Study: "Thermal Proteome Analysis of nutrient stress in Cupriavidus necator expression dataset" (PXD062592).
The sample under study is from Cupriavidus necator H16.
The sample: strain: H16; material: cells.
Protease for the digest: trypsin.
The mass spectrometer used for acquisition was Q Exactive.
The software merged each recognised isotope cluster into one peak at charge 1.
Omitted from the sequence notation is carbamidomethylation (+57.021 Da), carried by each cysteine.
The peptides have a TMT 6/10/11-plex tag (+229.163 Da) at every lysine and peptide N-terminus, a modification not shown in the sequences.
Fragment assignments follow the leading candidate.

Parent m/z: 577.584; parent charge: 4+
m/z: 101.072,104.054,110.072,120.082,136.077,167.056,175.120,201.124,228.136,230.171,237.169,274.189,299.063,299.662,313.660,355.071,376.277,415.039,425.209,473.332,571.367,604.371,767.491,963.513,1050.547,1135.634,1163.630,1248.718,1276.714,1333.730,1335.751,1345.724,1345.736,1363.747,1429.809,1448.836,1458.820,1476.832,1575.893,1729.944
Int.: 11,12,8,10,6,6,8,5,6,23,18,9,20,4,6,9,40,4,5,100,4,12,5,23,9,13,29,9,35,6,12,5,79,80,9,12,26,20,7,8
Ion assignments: 101.07 is imm(Q), 104.05 is imm(M), 136.08 is imm(Y), 201.12 is internal SL, 228.14 is internal VQ, 230.17 is cleaved tag, 237.17 is y2++, 376.28 is y1, 473.33 is y2, 604.37 is y3, 963.51 is b6, 1050.55 is b7, 1135.63 is a8, 1163.63 is b8, 1248.72 is a9, 1276.71 is b9, 1335.75 is a10, 1345.74 is b10-H2O, 1363.75 is b10, 1448.84 is a11, 1458.82 is b11-H2O, 1476.83 is b11, 1575.89 is b12
Possible sequences:
1. YLRGEDSLLSIVQMPK | 99%
PTMs: only the fixed ones | Molecular formula: C98[13C]8H177N23[15N]2O29S | Matched intensity: 82% | Bond coverage: 10 of 15 | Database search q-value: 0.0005 | From protein: N5-carboxyaminoimidazole ribonucleotide mutase (purE, Q0KE52) | Residues: 96-111 | Organism: Cupriavidus necator | Observed mass: 2306.307 Da | Residues whose order the peaks leave open: Y1-D6